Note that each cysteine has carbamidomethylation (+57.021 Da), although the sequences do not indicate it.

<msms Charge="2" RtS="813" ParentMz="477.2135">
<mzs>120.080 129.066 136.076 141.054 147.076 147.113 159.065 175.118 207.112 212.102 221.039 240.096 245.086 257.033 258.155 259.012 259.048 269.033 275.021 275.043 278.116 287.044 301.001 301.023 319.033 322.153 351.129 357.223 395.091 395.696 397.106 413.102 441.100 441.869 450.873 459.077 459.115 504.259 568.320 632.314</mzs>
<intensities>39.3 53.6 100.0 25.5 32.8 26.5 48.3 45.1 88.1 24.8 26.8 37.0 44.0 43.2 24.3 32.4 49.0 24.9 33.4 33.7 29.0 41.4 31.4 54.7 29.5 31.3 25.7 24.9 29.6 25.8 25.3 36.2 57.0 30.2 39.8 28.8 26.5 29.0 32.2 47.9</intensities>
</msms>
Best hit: EQQM[Oxidation]VM[Oxidation]R
Posterior probability: 90%
Formula: C36H64N12O14S2; Calculated monoisotopic mass: 952.4106 Da; Precursor neutral mass: 952.412 Da
Peak identities: 175.118 [y1], 240.096 [b2-H2O], 258.155 [y2-CH4SO], 322.153 [y2], 357.223 [y3-CH4SO], 504.259 [y4-CH4SO], 632.314 [y5-CH4SO]

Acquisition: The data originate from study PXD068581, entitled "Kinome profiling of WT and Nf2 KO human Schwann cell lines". The sample was taken from Homo sapiens. The sample: strain: hTERT ipn02.3 2lambda Schwann cell line; material: cultured Schwann cells; genotype: NF2 knockout; clone: NF2 knockout clone 3; medium: DMEM with 10% fetal bovine serum; extract: multiplexed kinase inhibitor bead (MIB) enrichment. The proteins had been digested by trypsin. Instrument: Q Exactive HF, HCD.